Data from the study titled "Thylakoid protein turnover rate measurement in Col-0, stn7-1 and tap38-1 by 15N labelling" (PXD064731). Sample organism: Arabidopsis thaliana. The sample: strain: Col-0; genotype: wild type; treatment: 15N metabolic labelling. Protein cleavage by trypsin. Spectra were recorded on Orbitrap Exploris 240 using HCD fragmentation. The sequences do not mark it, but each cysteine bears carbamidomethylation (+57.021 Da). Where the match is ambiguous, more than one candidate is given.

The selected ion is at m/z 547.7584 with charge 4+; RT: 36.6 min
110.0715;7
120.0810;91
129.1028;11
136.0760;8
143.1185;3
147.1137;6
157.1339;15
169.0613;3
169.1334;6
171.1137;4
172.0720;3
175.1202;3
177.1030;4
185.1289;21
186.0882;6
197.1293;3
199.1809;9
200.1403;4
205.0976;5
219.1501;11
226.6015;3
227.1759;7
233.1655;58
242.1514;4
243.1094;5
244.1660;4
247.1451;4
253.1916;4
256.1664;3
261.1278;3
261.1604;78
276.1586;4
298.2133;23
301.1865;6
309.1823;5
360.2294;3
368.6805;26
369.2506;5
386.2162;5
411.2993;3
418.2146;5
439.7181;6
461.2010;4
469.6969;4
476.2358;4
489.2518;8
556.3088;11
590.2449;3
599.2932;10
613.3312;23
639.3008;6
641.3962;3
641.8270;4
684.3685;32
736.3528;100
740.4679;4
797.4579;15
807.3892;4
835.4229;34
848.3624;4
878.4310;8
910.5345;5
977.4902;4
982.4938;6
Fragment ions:
imm(H)	110.0715
imm(F)	120.0810
imm(Y)	136.0760
y1	175.1202
a2	177.1030
b2	205.0976
int(VAA)	242.1514
y6++	368.6805
y8++	439.7181
y9++	489.2518
y5	599.2932
y6	736.3528
y7	807.3892
y8	878.4310
y9	977.4902
Shortlist:
#1 FGQEEETYNIVAAHGYFGR: 90%
PTMs: none
Precursor mass error: +1.1 ppm
Explained intensity: 37%
Protein match: Photosystem II protein D1 (psbA, P83755)
Neutral mass: 2187.004 Da
Looks chimeric with: ALLLAGPPGTGK (2+), giving y1 147.1137, b2 185.1289, b3 298.2133, b4 411.2993, y6 556.3088, y7 613.3312, y8 684.3685, y9 797.4579, y10 910.5345